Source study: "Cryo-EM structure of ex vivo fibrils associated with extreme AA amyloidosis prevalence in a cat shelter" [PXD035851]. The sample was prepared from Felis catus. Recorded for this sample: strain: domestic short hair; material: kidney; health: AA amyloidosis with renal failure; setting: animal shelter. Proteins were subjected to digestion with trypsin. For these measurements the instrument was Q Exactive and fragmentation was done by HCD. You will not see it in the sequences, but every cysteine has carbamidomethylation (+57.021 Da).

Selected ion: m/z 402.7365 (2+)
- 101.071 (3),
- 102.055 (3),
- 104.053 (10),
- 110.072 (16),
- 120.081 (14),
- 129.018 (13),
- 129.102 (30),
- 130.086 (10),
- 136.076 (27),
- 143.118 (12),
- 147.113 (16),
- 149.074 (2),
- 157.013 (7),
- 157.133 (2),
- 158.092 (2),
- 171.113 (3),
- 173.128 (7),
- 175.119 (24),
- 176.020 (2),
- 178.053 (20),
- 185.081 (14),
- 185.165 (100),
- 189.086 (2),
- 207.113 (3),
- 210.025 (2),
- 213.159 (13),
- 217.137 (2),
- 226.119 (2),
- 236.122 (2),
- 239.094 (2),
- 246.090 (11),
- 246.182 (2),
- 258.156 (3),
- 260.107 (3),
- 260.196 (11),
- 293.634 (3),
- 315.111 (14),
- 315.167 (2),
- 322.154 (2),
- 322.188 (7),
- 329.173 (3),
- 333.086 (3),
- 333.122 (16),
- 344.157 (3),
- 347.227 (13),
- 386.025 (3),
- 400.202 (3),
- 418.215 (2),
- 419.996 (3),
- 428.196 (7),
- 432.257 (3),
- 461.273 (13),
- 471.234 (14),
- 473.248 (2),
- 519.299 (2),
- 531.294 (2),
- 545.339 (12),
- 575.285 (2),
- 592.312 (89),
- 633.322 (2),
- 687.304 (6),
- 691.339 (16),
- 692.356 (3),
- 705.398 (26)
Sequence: VIMNSLK
Reliability: almost certain
Elemental formula: C35H65N9O10S; Calculated monoisotopic mass: 803.4575 Da; Mass error: +1.2 ppm; Intensity explained: 56%; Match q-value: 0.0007; Taxon: Felis catus
Peak labels:
- immonium M, 104.05
- y1-H2O, 129.10
- y1-NH3, 130.09
- y1, 147.11
- a2, 185.17
- b2, 213.16
- internal MN, 246.09
- y2, 260.20
- internal MNS-H2O, 315.11
- internal NSL, 315.17
- internal MNS, 333.12
- y3, 347.23
- y4, 461.27
- y5-NH3, 575.29
- y5, 592.31
- y6, 705.40